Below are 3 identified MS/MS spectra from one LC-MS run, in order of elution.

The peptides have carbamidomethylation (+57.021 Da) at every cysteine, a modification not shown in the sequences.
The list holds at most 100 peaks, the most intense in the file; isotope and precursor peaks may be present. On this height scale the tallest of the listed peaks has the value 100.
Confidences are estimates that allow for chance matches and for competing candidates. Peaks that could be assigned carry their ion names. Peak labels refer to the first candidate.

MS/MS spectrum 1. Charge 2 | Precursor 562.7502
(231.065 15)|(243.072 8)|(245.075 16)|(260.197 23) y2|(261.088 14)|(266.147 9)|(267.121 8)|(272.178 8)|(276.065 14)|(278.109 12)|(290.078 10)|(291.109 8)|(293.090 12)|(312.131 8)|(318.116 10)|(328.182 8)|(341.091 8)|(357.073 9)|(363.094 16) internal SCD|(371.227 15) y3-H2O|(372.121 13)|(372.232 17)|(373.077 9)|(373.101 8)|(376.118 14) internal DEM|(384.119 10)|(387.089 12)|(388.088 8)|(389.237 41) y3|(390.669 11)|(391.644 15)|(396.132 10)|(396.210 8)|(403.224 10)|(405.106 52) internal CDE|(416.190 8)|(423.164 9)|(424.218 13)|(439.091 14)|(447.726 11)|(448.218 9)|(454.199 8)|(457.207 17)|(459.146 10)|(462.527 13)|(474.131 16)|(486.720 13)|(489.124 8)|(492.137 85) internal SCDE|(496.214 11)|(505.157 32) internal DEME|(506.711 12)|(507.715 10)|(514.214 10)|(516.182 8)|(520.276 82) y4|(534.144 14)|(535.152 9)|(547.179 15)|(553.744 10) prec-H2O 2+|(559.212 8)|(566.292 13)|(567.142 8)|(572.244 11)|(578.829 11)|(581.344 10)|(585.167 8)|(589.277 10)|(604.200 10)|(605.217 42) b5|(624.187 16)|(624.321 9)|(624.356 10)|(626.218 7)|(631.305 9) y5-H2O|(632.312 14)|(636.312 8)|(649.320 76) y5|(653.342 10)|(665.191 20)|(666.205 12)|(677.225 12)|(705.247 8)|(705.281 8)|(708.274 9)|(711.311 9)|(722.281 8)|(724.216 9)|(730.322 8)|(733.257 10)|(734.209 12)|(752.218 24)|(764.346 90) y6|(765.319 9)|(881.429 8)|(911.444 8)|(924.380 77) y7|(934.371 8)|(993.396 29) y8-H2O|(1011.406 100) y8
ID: LSCDEMELK 99%

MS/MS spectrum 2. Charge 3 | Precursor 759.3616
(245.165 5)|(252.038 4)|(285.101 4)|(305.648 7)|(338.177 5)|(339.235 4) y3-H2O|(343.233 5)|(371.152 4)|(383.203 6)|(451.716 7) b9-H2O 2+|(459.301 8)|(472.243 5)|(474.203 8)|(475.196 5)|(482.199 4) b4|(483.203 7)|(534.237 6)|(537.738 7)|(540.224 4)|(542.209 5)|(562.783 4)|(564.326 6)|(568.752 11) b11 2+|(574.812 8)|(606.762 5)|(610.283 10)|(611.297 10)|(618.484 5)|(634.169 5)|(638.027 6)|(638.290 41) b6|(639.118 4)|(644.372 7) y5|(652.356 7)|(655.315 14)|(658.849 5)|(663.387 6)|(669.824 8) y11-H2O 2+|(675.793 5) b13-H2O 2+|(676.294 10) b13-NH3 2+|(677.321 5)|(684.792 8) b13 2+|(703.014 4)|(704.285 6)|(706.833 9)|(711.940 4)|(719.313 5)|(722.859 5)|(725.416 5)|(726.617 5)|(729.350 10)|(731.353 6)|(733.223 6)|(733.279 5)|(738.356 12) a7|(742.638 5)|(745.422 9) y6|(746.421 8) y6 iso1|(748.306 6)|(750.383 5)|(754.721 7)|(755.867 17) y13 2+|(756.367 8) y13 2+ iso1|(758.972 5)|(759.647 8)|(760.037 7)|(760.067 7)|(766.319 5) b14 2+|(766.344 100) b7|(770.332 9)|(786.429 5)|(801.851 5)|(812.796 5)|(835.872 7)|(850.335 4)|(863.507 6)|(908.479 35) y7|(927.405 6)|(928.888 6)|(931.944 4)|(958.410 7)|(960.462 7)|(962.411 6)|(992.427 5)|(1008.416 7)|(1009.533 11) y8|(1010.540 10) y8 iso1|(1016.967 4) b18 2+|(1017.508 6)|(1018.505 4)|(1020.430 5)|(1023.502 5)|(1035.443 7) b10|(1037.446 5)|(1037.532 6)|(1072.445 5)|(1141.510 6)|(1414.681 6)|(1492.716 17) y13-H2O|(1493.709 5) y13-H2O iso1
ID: THQDGVQPGDTMTYTWTIPK 99%

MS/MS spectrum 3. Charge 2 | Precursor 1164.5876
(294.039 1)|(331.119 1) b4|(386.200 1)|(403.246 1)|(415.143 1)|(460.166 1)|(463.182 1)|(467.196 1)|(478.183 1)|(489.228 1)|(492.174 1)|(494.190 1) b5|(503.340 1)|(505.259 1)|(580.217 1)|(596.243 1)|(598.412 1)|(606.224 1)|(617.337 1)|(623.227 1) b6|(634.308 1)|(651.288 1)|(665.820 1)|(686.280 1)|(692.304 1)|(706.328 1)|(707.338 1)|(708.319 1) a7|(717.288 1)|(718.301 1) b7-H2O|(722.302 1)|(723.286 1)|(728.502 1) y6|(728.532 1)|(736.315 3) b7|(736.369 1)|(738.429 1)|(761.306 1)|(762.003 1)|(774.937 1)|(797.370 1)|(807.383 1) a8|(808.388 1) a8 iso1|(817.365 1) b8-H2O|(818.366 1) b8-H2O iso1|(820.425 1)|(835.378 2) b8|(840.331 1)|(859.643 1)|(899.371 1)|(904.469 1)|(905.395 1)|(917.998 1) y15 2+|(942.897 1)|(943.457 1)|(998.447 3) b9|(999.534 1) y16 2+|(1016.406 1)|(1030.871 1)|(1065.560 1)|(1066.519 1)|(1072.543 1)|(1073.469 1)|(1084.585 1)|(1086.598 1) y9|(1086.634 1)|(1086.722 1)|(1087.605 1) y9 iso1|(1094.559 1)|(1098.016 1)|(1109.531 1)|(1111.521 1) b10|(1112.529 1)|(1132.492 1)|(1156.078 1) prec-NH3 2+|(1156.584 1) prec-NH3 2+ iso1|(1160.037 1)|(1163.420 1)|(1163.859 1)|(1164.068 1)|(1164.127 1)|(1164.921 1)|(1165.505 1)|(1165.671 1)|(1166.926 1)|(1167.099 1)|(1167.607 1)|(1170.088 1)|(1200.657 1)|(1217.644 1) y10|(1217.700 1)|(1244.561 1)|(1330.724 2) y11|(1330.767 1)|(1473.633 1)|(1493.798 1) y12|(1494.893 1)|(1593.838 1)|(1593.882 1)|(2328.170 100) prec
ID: SGGEYELVYIMNEDILNLKK 90%

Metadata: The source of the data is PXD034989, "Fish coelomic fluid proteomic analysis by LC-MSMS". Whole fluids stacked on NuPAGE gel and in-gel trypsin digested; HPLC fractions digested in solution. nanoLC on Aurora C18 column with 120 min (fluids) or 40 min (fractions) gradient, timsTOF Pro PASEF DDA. The peptides come from proteins digested with trypsin. MS/MS acquired on timsTOF Pro.